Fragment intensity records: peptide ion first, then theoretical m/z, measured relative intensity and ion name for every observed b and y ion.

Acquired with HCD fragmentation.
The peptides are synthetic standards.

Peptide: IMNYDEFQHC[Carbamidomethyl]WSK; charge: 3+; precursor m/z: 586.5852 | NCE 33
147.113 44 y(1)
234.145 60 y(2)
245.132 33 b(2)
359.175 9 b(3)
420.224 36 y(3)
496.724 9 y(7)^2+
561.245 17 y(8)^2+
580.255 89 y(4)
618.759 35 y(9)^2+
700.290 57 y(10)^2+
717.314 100 y(5)
757.312 60 y(11)^2+
762.805 9 b(11)^2+
822.832 30 y(12)^2+
845.372 39 y(6)
992.441 68 y(7)
1121.483 49 y(8)
1236.510 90 y(9)
1399.574 27 y(10)
1513.616 4 y(11)

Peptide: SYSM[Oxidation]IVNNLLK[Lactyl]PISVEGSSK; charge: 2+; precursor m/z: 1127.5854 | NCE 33
147.113 6 y(1)
234.145 5 y(2)
251.103 5 b(2)
321.177 2 y(3)
338.135 6 b(3)
378.198 15 y(4)
485.170 11 b(4)
507.241 15 y(5)
598.254 8 b(5)
606.309 10 y(6)
676.350 1 b(11)^2+
693.341 28 y(7)
697.323 2 b(6)
806.425 3 y(8)
811.365 1 b(7)
903.478 100 y(9)
925.408 1 b(8)
1038.492 5 b(9)
1103.594 29 y(10)
1151.577 1 b(10)
1216.678 15 y(11)
1329.762 7 y(12)
1443.805 5 y(13)
1448.745 1 b(12)
1557.848 9 y(14)
1656.917 4 y(15)

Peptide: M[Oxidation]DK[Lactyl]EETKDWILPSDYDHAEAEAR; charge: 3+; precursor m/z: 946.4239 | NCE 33
175.119 15 y(1)
246.156 20 y(2)
263.070 8 b(2)
375.199 5 y(3)
446.236 9 y(4)
531.236 6 y(9)^2+
533.224 9 b(8)^2+
575.278 8 y(5)
626.264 15 b(9)^2+
646.315 16 y(6)
680.792 45 y(12)^2+
737.334 15 y(13)^2+
783.374 34 y(7)
898.401 10 y(8)
950.414 7 b(7)
1061.465 11 y(9)
1065.440 36 b(8)
1251.520 12 b(9)
1263.524 12 y(11)
1360.576 100 y(12)
1364.604 6 b(10)
1473.661 9 y(13)

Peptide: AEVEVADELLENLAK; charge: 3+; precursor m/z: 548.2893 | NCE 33
147.113 17 y(1)
201.087 43 b(2)
218.150 18 y(2)
300.155 19 b(3)
331.234 10 y(3)
344.205 7 y(6)^2+
429.198 32 b(4)
445.277 27 y(4)
528.266 20 b(5)
574.320 79 y(5)
599.304 8 b(6)
687.404 100 y(6)
714.330 12 b(7)
800.488 27 y(7)
843.373 10 b(8)
929.530 7 y(8)
956.457 3 b(9)
1044.557 9 y(9)
1115.594 8 y(10)
1214.663 4 y(11)

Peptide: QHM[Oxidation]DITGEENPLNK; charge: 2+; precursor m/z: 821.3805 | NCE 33
147.113 24 y(1)
261.156 83 y(2)
266.125 34 b(2)
374.240 8 y(3)
413.160 8 b(3)
471.293 100 y(4)
585.336 20 y(5)
641.271 8 b(5)
714.378 28 y(6)
900.442 29 y(8)
1001.490 62 y(9)
1114.574 10 y(10)
1171.468 9 b(10)
1229.601 26 y(11)
1376.636 18 y(12)

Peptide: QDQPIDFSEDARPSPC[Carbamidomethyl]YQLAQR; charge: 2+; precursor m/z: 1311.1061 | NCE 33
175.119 33 y(1)
374.215 7 y(3)
487.299 6 y(4)
688.349 6 y(11)^2+
723.867 100 y(12)^2+
781.381 8 y(13)^2+
962.952 90 y(16)^2+
1035.504 7 y(8)
1125.534 11 y(19)^2+
1189.563 41 y(20)^2+
1219.589 35 y(10)
1446.727 19 y(12)

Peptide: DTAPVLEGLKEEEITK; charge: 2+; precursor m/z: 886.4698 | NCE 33
147.113 20 y(1)
217.082 17 b(2)
248.160 32 y(2)
288.119 8 b(3)
361.245 13 y(3)
385.172 18 b(4)
484.240 15 b(5)
490.287 7 y(4)
523.790 3 y(9)^2+
588.311 4 y(10)^2+
597.324 6 b(6)
619.330 10 y(5)
644.853 27 y(11)^2+
694.388 6 y(12)^2+
726.367 4 b(7)
742.914 100 y(13)^2+
748.372 16 y(6)
778.432 22 y(14)^2+
828.956 5 y(15)^2+
876.467 21 y(7)
989.551 7 y(8)
1046.573 57 y(9)
1175.615 53 y(10)
1288.699 49 y(11)
1387.768 12 y(12)
1411.695 10 b(13)
1484.821 41 y(13)
1524.779 3 b(14)

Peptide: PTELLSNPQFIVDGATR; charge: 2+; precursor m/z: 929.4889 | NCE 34
175.119 12 y(1)
199.108 15 b(2)
276.167 3 y(2)
328.150 41 b(3)
347.204 1 y(3)
404.225 76 y(4)
441.234 32 b(4)
519.252 8 y(5)
552.296 1 y(10)^2+
554.318 6 b(5)
618.321 11 y(6)
641.350 3 b(6)
731.405 11 y(7)
755.393 2 b(7)
878.473 11 y(8)
1006.532 6 y(9)
1103.584 100 y(10)
1217.627 21 y(11)
1304.659 51 y(12)
1417.743 22 y(13)
1530.828 6 y(14)
1659.870 3 y(15)
1760.918 1 y(16)

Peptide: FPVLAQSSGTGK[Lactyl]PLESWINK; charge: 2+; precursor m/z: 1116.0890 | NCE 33
147.113 12 y(1)
245.128 55 b(2)
261.156 47 y(2)
344.197 49 b(3)
374.240 12 y(3)
457.281 29 b(4)
528.318 19 b(5)
560.319 21 y(4)
647.351 31 y(5)
656.377 13 b(6)
776.394 19 y(6)
986.531 100 y(8)
1245.647 28 b(12)
1575.801 21 y(14)
1703.860 13 y(15)
1774.897 20 y(16)

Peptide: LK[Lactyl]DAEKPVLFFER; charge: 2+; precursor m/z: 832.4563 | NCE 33
175.119 24 y(1)
304.162 1 y(2)
314.207 23 b(2)
429.234 24 b(3)
451.230 9 y(3)
500.271 10 b(4)
518.303 2 y(8)^2+
598.298 9 y(4)
629.314 4 b(5)
675.856 6 y(11)^2+
711.382 6 y(5)
775.914 11 y(12)^2+
810.451 6 y(6)
907.504 100 y(7)
953.530 2 b(8)
1035.599 23 y(8)
1164.641 15 y(9)
1235.678 19 y(10)
1350.705 39 y(11)
1489.794 2 b(12)

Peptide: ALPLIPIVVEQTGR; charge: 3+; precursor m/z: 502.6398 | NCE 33
175.119 13 y(1)
185.128 22 b(2)
232.140 12 y(2)
282.181 9 b(3)
333.188 26 y(3)
345.182 4 y(6)^2+
395.265 21 b(4)
461.247 63 y(4)
499.785 9 y(9)^2+
508.349 17 b(5)
590.289 96 y(5)
689.358 94 y(6)
718.486 3 b(7)
788.426 41 y(7)
901.510 10 y(8)
998.563 100 y(9)
1111.647 7 y(10)

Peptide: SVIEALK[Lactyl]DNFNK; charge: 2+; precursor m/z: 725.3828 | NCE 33
147.113 41 y(1)
187.108 100 b(2)
261.156 32 y(2)
300.192 17 b(3)
408.224 14 y(3)
429.234 22 b(4)
500.271 9 b(5)
522.267 27 y(4)
637.294 53 y(5)
837.410 74 y(6)
950.494 57 y(7)
1021.531 89 y(8)
1150.574 62 y(9)
1263.658 35 y(10)

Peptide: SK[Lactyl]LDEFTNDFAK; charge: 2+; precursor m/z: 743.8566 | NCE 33
147.113 100 y(1)
218.150 25 y(2)
288.155 95 b(2)
365.218 30 y(3)
401.239 24 b(3)
695.336 31 y(6)
842.404 15 y(7)
1086.474 14 y(9)
1199.558 23 y(10)